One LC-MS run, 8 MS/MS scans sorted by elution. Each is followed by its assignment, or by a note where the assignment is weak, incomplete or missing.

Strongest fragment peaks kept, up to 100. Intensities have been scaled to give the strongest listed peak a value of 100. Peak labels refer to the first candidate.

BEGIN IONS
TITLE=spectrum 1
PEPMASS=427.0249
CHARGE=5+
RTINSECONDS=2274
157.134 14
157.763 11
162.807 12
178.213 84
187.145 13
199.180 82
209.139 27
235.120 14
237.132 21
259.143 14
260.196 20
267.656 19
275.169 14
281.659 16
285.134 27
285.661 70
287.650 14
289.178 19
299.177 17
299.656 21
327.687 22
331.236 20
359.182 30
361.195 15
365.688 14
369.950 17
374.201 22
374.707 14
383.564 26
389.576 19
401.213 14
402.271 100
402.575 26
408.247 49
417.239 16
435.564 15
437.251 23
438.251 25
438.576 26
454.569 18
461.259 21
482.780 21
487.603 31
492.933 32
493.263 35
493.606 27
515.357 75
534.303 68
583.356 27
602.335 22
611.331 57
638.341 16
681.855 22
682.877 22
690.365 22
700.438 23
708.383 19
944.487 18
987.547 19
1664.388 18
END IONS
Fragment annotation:
| m/z | ion |
|---|---|
| 437.251 | y3 +YVR |
| 534.303 | y4 +P |
| 267.656 | y4 2+ |
| 987.547 | y8 |
| 611.331 | y10 2+ +PH |
| 690.365 | y12 2+ +GT |
| 492.933 | y13 3+ +P |
| 285.134 | b2 +HF |
| 259.143 | y4-NH3 2+ |
| 681.855 | y12-NH3 2+ |
| 493.263 | y13 3+ isotope |
Peptide matches: {"HFGK[GG]APGTPHSHTKPYVR": "90%"}
Modifications: a diglycine remnant of ubiquitin on K4 | Monoisotopic mass: 2130.0871 Da | From protein: Large ribosomal subunit protein eL18 (RPL18, Q07020) | Observed mass: 2130.088 Da | Stretches of unproven order: H1-F2, G3-A5, G7-T8, P9-H10, S11-K14, Y16-R18

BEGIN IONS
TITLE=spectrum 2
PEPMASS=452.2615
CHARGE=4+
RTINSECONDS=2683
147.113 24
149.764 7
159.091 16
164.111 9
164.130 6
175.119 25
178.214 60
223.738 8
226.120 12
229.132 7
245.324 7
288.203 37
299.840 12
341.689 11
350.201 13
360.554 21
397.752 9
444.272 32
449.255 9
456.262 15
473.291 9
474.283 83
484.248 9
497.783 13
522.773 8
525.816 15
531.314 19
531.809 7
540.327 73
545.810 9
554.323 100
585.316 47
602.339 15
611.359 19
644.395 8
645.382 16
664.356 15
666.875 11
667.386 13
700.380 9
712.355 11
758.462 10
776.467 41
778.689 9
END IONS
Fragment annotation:
| m/z | ion |
|---|---|
| 175.119 | y1 +R |
| 288.203 | y2 +I |
| 474.283 | y3 +W |
| 602.339 | y4 +Q |
| 350.201 | y5 2+ +P |
| 449.255 | b6 2+ |
| 299.840 | b6 3+ |
| 497.783 | b7 2+ +P |
| 554.323 | b8 2+ +I |
| 666.875 | b10 2+ +PQ |
| 229.132 | y3-NH3 2+ |
| 585.316 | y4-NH3 |
| 341.689 | y5-NH3 2+ |
| 545.810 | b8-NH3 2+ |
| 226.120 | int. PQ |
| 159.091 | immonium W |
Peptide matches: {"K[GG]QKQNRPIPQWIR": "80%", "KQK[GG]QNRPIPQWIR": "15%"}
The peaks do not settle the modification site.
Observed mass: 1805.017 Da

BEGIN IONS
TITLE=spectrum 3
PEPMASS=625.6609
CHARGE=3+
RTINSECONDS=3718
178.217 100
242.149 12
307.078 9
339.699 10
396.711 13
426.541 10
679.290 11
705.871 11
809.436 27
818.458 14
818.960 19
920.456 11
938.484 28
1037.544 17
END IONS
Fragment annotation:
| m/z | ion |
|---|---|
| 809.436 | y7 |
| 938.484 | y8 +E |
| 1037.544 | y9 +V |
| 396.711 | y7-NH3 2+ |
| 920.456 | b7-NH3 |
Peptide matches: {"EVHK[GG]MVVESAYEVIK": "60%"}
Observed mass: 1873.961 Da

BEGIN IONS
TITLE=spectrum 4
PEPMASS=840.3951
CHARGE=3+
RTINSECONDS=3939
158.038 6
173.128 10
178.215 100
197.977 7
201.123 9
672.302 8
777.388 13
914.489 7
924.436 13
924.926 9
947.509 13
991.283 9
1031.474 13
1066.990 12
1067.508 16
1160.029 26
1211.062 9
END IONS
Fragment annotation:
| m/z | ion |
|---|---|
| 777.388 | y6 |
| 947.509 | y8 +VA |
| 924.436 | y16 2+ |
| 1031.474 | y18 2+ +DV |
| 1066.990 | y19 2+ +A |
| 1160.029 | y21 2+ +GE |
| 201.123 | b2 +VT |
| 173.128 | a2 |
Peptide matches: {"VTGEADVEFATHEDAVAAMAK[GG]DK": "80%", "VTGEADVEFATHEDAVAAMAKDK[GG]": "10%"}
The peaks do not settle the modification site.
From protein: Heterogeneous nuclear ribonucleoprotein H2 (HNRNPH2, P55795) | Observed mass: 2518.163 Da

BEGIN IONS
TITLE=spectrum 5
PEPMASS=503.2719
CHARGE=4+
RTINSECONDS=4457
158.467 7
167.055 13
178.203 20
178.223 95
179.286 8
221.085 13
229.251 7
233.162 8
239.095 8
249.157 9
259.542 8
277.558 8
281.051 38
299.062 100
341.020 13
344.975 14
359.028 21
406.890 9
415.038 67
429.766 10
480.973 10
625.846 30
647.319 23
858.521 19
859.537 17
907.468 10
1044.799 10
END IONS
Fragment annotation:
| m/z | ion |
|---|---|
| 858.521 | y7 |
| 429.766 | y7 2+ |
| 625.846 | y11 2+ |
| 647.319 | b5 |
Peptide matches: {"K[GG]FGEAIGMGFPVKVPYR": "60%"}
Observed mass: 2009.058 Da

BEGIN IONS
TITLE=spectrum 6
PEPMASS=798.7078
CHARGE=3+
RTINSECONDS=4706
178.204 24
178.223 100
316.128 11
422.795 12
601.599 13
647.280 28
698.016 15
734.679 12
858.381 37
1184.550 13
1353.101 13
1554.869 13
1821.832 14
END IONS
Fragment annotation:
| m/z | ion |
|---|---|
| 647.280 | y5 |
| 858.381 | y7 +PN |
| 316.128 | b2 +EW |
Peptide matches: {"EWIK[GG]ETFYPDIPNPENC[Carbamidomethyl]K": "60%"}
Observed mass: 2393.102 Da

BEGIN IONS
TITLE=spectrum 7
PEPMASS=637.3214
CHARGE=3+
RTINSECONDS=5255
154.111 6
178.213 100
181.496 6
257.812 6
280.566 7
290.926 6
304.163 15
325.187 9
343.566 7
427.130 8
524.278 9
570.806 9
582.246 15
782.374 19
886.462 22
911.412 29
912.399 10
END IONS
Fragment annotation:
| m/z | ion |
|---|---|
| 304.163 | y2 +ER |
| 582.246 | y4 +YD |
| 782.374 | y6 +SI |
| 911.412 | y7 +E |
| 886.462 | b7 |
Peptide matches: {"SK[GG]SLLNEIESIYDER": "90%"}
Modifications: a diglycine remnant of ubiquitin on K2 | Monoisotopic mass: 1908.9429 Da | From protein: Paired amphipathic helix protein Sin3a (SIN3A, Q96ST3) | Observed mass: 1908.942 Da | Stretches of unproven order: S1-E7, S10-I11, Y12-D13, E14-R15

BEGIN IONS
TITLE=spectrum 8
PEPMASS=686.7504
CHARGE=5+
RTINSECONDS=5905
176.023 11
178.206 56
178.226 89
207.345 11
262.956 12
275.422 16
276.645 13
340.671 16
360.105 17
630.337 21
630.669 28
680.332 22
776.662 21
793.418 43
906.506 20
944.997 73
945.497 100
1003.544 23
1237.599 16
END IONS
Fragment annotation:
| m/z | ion |
|---|---|
| 944.997 | y15 2+ |
| 630.337 | y15 3+ |
| 276.645 | b5 2+ |
| 680.332 | b6 +Q |
| 340.671 | b6 2+ |
| 793.418 | b7 +L |
| 906.506 | b8 +I |
| 360.105 | int. DDE |
| 630.669 | y15 3+ isotope |
| 945.497 | y15 2+ isotope |
Peptide matches: {"DKPNPQLIYDDEIPSLK[GG]IEDTVFHVFDK": "50%", "DKPNPQLIYDDEIPSLKIEDTVFHVFDK[GG]": "10%"}
The peaks do not settle the modification site.
Observed mass: 3428.716 Da

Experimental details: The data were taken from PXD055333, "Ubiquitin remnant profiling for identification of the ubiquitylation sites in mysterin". The sample analysed here came from Homo sapiens. Recorded for this sample: strain: HEK293T; material: cells; extract: K-ε-GG ubiquitin remnant peptide enrichment. Peptides were produced with trypsin as the protease. Fragmentation: HCD; instrument: Orbitrap Fusion Lumos.